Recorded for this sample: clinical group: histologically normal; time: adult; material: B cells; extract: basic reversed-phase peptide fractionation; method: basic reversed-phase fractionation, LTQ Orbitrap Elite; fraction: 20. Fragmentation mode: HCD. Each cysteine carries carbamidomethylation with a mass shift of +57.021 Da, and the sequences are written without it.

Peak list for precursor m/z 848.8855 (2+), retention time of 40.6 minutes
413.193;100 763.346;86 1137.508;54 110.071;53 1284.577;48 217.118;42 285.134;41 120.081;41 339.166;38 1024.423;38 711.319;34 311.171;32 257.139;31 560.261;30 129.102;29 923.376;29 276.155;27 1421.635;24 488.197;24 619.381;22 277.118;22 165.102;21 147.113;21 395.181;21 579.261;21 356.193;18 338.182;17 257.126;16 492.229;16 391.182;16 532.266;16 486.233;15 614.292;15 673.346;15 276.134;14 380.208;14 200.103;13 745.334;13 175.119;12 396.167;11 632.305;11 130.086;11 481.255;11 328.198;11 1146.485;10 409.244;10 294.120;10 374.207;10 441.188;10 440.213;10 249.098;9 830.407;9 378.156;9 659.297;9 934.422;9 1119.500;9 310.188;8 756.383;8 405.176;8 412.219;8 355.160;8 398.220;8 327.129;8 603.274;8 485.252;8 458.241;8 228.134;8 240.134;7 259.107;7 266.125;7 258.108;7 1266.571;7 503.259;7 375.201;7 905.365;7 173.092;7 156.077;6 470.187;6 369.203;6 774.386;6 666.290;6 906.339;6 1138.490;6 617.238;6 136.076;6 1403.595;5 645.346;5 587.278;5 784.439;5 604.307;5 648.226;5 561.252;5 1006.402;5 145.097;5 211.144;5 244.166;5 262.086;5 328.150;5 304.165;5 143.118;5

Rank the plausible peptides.
1) FQHFLTCPSSTDEK - confident

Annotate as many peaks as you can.
413.193	b3
763.346	y7
1137.508	y10
110.071	immonium H
1284.577	y11
285.134	int. HF
120.081	immonium F
1024.423	y9
257.139	int. HF-CO
560.261	b4
129.102	y1-H2O
923.376	y8
276.155	y2
488.197	int. PSSTD
147.113	y1
395.181	b3-H2O
579.261	y5
492.229	y4
391.182	y3
532.266	a4
673.346	b5
276.134	b2
745.334	y7-H2O
396.167	b3-NH3
130.086	y1-NH3
934.422	b7
1119.500	y10-H2O
756.383	b6-H2O
398.220	int. HFL
603.274	b10²⁺
259.107	b2-NH3
266.125	int. QH
1266.571	y11-H2O
905.365	y8-H2O
774.386	b6
666.290	y6
617.238	int. PSSTDE
1403.595	b12-H2O
645.346	a5
561.252	y5-H2O
262.086	int. TC

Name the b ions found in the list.
b2, b3, b4, b5, b6, b7 and b10.